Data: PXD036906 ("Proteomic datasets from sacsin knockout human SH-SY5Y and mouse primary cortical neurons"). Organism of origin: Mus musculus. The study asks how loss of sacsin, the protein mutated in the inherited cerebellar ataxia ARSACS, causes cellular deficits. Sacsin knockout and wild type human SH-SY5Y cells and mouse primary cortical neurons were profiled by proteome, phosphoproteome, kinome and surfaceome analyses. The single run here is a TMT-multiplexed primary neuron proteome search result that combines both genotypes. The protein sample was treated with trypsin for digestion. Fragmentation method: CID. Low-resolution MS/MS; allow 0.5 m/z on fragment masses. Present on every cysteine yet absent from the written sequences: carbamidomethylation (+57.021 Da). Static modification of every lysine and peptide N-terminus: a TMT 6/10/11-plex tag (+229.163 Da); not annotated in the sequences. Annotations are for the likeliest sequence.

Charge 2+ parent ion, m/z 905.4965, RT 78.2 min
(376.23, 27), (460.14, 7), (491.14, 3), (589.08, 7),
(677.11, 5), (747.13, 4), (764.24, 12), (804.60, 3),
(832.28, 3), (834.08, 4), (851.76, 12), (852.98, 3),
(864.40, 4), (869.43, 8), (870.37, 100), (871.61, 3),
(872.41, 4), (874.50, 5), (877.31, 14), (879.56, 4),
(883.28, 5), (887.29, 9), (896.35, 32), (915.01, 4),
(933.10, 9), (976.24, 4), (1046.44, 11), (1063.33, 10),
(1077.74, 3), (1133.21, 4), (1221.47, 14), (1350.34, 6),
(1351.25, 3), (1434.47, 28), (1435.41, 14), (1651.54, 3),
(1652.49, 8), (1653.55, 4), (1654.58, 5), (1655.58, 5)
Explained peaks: {"y1 +K": 376.23, "y2 +D": 491.14, "y4 +SV": 677.11, "y5 +S": 764.24, "y6 +L": 877.31, "y7 +V": 976.24, "y8 +S": 1063.33, "y10 +GT": 1221.47, "y11 +E": 1350.34, "b2 +TE": 460.14, "b3 +E": 589.08, "b6 +GTS": 834.08, "b7 +V": 933.10, "b8 +L": 1046.44, "b9 +S": 1133.21, "b12 +SVD": 1434.47, "prec-H2O++": 896.35, "y11 M+1": 1351.25, "b12 M+1": 1435.41}
Likeliest peptide: TEEGTSVLSSVDK - 99%
Chemical formula: C71[13C]8H134N16[15N]2O29; Calculated monoisotopic mass: 1808.9773 Da; Mass error: +0.6 ppm; Protein: Islet cell autoantigen 1 (Ica1, P97411); Order not shown by the fragments: T1-E2, G4-T5, S10-V11